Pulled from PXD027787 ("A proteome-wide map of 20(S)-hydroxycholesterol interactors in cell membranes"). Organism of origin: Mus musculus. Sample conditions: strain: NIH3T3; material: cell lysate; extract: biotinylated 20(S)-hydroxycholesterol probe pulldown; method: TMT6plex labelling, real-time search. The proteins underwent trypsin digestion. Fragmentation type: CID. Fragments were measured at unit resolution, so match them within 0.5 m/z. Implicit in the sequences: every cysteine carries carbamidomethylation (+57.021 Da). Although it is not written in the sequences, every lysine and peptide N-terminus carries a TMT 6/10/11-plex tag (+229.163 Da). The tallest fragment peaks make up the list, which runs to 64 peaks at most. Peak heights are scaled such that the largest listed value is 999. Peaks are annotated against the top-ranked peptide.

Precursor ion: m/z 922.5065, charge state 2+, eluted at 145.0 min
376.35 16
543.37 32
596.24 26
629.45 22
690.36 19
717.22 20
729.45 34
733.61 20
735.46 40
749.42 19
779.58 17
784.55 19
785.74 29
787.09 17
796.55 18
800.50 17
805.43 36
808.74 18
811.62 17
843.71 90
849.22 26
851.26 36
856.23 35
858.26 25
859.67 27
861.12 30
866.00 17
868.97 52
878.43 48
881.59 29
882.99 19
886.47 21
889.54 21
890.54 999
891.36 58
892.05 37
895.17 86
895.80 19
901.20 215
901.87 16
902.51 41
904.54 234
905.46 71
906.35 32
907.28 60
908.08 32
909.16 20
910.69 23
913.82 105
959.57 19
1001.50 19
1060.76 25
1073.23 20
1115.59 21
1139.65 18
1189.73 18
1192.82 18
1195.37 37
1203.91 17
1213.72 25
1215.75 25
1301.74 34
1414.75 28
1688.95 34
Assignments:
376.35: y1 +K
1115.59: y7
1301.74: y8 +W
1414.75: y9 +L
543.37: b3 +SLL
729.45: b4 +W
959.57: b6 +TE
1060.76: b7 +T
913.82: prec-18(2+)
Match: SLLWTETFM(+15.99)NK [0.90]
PTMs: oxidation on M9; Calculated mass: 1842.9956 Da; Intensity explained: 9%; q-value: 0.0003; Species: Mus musculus; Residues the ladder does not order: S1-L2, T5-E6, F8-N10